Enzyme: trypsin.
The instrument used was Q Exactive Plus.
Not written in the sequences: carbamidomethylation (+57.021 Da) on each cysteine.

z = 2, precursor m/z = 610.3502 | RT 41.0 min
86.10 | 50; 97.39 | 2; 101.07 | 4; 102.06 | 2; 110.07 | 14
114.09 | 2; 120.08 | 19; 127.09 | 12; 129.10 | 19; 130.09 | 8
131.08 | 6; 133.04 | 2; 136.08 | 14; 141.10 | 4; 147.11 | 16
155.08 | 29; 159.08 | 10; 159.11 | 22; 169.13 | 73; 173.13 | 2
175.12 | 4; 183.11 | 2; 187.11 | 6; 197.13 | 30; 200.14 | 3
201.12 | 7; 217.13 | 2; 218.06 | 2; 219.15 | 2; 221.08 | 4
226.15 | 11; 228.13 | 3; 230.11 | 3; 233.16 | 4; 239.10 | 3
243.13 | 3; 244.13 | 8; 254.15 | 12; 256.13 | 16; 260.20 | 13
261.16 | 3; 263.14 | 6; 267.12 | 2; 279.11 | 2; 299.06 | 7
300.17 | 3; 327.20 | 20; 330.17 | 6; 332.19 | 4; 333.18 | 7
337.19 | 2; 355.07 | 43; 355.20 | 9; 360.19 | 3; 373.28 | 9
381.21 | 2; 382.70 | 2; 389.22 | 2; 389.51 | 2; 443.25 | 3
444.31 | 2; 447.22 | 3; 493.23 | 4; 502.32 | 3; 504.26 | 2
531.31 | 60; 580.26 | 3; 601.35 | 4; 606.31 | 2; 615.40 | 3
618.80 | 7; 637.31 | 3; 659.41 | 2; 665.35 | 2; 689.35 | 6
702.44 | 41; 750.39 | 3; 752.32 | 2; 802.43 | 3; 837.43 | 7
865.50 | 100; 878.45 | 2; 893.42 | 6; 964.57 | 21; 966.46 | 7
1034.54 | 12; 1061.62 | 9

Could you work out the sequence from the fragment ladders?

The precursor ion (m/z 610.3502, charge 2+) has a neutral mass of 1218.686 Da.

Beginning at water plus a proton (19.018), read the y ions from the C-terminus:
y1 147.11: +128.09 = K
y2 260.20: +113.09 = L/I
y3 373.28: +113.08 = L/I
y4 502.32: +129.04 = E
y5 615.40: +113.08 = L/I
y6 702.44: +87.04 = S
y7 865.50: +163.06 = Y
y8 964.57: +99.07 = V
y9 1061.62: +97.05 = P
From the end of the y ladder to the whole peptide (MH+): 158.07 = maybe A + S, or G + T; order not shown

Take a proton (1.007) as the start and read the b series from the N-terminus:
b2 159.08: +158.07 = maybe A + S, or G + T; order not shown
b3 256.13: +97.05 = P
b4 355.20: +99.07 = V

The steps fix <gap 158.07>PVYSLELLK, where a mass stands for residues that they leave open. I and L are not distinguished.

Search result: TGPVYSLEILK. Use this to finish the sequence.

TG weighs 158.069, for the gap of 158.07.
Calculated mass 1218.686 Da; observed 1218.686 Da.

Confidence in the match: confident, 99%
Annotated peaks:
86.10: L/I immonium
102.06: E immonium
127.09: GP-CO internal
129.10: y1-H2O+
130.09: y1-NH3+
131.08: a2+
136.08: Y immonium
147.11: y1+
155.08: GP internal
159.08: b2+
169.13: PV-CO internal
173.13: SL-CO internal
183.11: SL-H2O internal
197.13: PV internal
201.12: SL internal
228.13: a3+
243.13: LE internal
254.15: GPV internal
256.13: b3+
260.20: y2+
263.14: VY internal
327.20: a4+
330.17: SLE internal
337.19: b4-H2O+
355.20: b4+
360.19: PVY internal
373.28: y3+
443.25: SLEI internal
493.23: YSLE internal
502.32: y4+
531.31: y9++
601.35: parent-H2O++
615.40: y5+
689.35: PVYSLE internal
702.44: y6+
865.50: y7+
964.57: y8+
1061.62: y9+